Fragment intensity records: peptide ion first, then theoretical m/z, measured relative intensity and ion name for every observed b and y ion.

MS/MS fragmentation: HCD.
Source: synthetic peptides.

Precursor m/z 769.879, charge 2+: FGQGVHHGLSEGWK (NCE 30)
[
'147.113','49' <y1>
'205.097','6' <b2>
'333.156','16' <b3>
'333.192','23' <y2>
'390.214','48' <y3>
'489.246','5' <b5>
'519.256','14' <y4>
'525.759','32' <y9²⁺>
'575.275','12' <b11²⁺>
'603.786','59' <b12²⁺>
'606.288','37' <y5>
'626.305','59' <b6>
'667.834','20' <y12²⁺>
'696.344','58' <y13²⁺>
'696.826','56' <b13²⁺>
'719.372','10' <y6>
'763.363','43' <b7>
'776.394','91' <y7>
'820.385','15' <b8>
'913.453','100' <y8>
'933.469','30' <b9>
'1020.501','4' <b10>
'1050.512','92' <y9>
'1149.544','36' <b11>
'1206.565','67' <b12>
'1392.644','22' <b13>
]

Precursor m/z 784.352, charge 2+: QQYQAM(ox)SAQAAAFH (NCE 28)
[
'156.077','100' <y1>
'257.124','63' <b2>
'303.145','62' <y2>
'374.182','58' <y3>
'420.188','46' <b3>
'445.219','42' <y4>
'475.213','2' <y9²⁺>
'510.732','2' <y10²⁺>
'516.257','42' <y5>
'548.246','8' <b4>
'574.761','10' <y11²⁺>
'619.283','6' <b5>
'644.315','27' <y6>
'656.293','17' <y12²⁺>
'715.352','29' <y7>
'720.322','4' <y13²⁺>
'802.384','67' <y8>
'924.388','2' <b8>
'949.420','50' <y9>
'1020.457','81' <y10>
'1052.447','2' <b9>
'1148.515','21' <y11>
'1194.521','2' <b11>
'1265.558','2' <b12>
'1311.579','44' <y12>
]

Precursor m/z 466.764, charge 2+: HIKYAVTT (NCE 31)
[
'120.066','78' <y1>
'221.113','100' <y2>
'251.150','75' <b2>
'307.176','10' <b5²⁺>
'356.711','23' <b6²⁺>
'379.245','10' <b3>
'398.234','41' <y7²⁺>
'407.235','19' <b7²⁺>
'542.309','12' <b4>
'613.346','53' <b5>
'682.377','18' <y6>
'712.414','56' <b6>
'795.461','12' <y7>
'813.462','6' <b7>
]